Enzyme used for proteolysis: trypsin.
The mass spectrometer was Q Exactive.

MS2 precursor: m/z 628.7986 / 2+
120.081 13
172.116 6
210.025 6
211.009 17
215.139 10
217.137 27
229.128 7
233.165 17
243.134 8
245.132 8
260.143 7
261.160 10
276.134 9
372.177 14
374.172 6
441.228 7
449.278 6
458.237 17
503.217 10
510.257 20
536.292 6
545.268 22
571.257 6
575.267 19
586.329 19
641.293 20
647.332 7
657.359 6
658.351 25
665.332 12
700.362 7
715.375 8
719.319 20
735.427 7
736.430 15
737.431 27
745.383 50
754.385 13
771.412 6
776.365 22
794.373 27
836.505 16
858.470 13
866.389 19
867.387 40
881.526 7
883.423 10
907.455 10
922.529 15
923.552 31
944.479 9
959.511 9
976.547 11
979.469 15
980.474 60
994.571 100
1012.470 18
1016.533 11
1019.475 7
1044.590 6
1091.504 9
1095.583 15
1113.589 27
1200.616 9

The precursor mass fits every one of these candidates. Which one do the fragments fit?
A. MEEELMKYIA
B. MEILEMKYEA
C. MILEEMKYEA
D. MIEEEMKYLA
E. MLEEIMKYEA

Select E (MLEEIMKYEA). Count the b and y ions that match: 0 for A, 4 for B, 4 for C, 6 for D and 8 for E.

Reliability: secure, 99%
Assignments: a2 217.137, b2 245.132, b3 374.172, b4 503.217, y4 510.257, b9-18^2 575.267, y5 641.293, y6 754.385, y7-17 866.389, y7 883.423, y8 1012.470